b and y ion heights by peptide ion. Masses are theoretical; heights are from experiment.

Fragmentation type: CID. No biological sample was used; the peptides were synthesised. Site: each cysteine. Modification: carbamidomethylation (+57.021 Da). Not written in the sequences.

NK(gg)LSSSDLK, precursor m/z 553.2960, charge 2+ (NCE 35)
Masse 260.20 Int. 34 y2 | Masse 279.16 Int. 3 b4^2 | Masse 318.66 Int. 1 y6^2 | Masse 357.19 Int. 50 b2 | Masse 366.19 Int. 6 b6^2 | Masse 375.22 Int. 7 y3 | Masse 423.70 Int. 2 b7^2 | Masse 462.26 Int. 9 y4 | Masse 470.27 Int. 68 b3 | Masse 496.27 Int. 42 y8^2
Masse 549.29 Int. 8 y5 | Masse 636.32 Int. 100 y6 | Masse 749.40 Int. 76 y7 | Masse 846.40 Int. 34 b7 | Masse 959.48 Int. 17 b8

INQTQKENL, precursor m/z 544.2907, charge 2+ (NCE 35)
Masse 228.13 Int. 23 b2 | Masse 246.14 Int. 17 y2 | Masse 316.17 Int. 1 y5^2 | Masse 356.19 Int. 19 b3 | Masse 357.20 Int. 9 b6^2 | Masse 375.19 Int. 5 y3 | Masse 421.72 Int. 10 b7^2 | Masse 430.73 Int. 12 y7^2 | Masse 457.24 Int. 15 b4 | Masse 478.74 Int. 100 b8^2
Masse 487.75 Int. 45 y8^2 | Masse 503.28 Int. 28 y4 | Masse 585.30 Int. 35 b5 | Masse 631.34 Int. 26 y5 | Masse 713.39 Int. 13 b6 | Masse 732.39 Int. 54 y6 | Masse 842.44 Int. 50 b7 | Masse 860.45 Int. 49 y7 | Masse 956.48 Int. 7 b8 | Masse 974.49 Int. 10 y8

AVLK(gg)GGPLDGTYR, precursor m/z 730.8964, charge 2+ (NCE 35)
Masse 284.20 Int. 3 b3 | Masse 338.18 Int. 4 y2 | Masse 439.23 Int. 2 y3 | Masse 483.27 Int. 3 b9^2 | Masse 496.25 Int. 30 y4 | Masse 526.33 Int. 22 b4 | Masse 583.36 Int. 7 b5 | Masse 589.30 Int. 35 y10^2 | Masse 611.28 Int. 13 y5 | Masse 640.38 Int. 6 b6
Masse 645.84 Int. 50 y11^2 | Masse 695.38 Int. 4 y12^2 | Masse 821.42 Int. 19 y7 | Masse 850.51 Int. 5 b8 | Masse 878.44 Int. 22 y8 | Masse 935.46 Int. 100 y9 | Masse 965.54 Int. 13 b9 | Masse 1123.61 Int. 2 b11 | Masse 1177.60 Int. 8 y10 | Masse 1286.67 Int. 2 b12
Masse 1290.68 Int. 2 y11

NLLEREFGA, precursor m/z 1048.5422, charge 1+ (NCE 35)
Masse 341.22 Int. 10 b3 | Masse 423.19 Int. 3 y4 | Masse 470.26 Int. 10 b4 | Masse 579.29 Int. 100 y5 | Masse 626.36 Int. 55 b5 | Masse 708.33 Int. 6 y6 | Masse 755.40 Int. 40 b6 | Masse 821.42 Int. 15 y7 | Masse 902.47 Int. 17 b7 | Masse 934.50 Int. 12 y8
Masse 959.49 Int. 51 b8

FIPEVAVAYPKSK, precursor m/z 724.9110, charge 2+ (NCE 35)
Masse 261.16 Int. 3 b2 | Masse 459.29 Int. 7 y4 | Masse 586.32 Int. 5 b5 | Masse 594.83 Int. 100 y11^2 | Masse 622.36 Int. 8 y5 | Masse 651.38 Int. 1 y12^2 | Masse 657.36 Int. 2 b6 | Masse 693.39 Int. 22 y6 | Masse 756.43 Int. 2 b7 | Masse 792.46 Int. 5 y7
Masse 827.47 Int. 4 b8 | Masse 863.50 Int. 8 y8 | Masse 962.57 Int. 3 y9 | Masse 990.53 Int. 2 b9 | Masse 1188.66 Int. 13 y11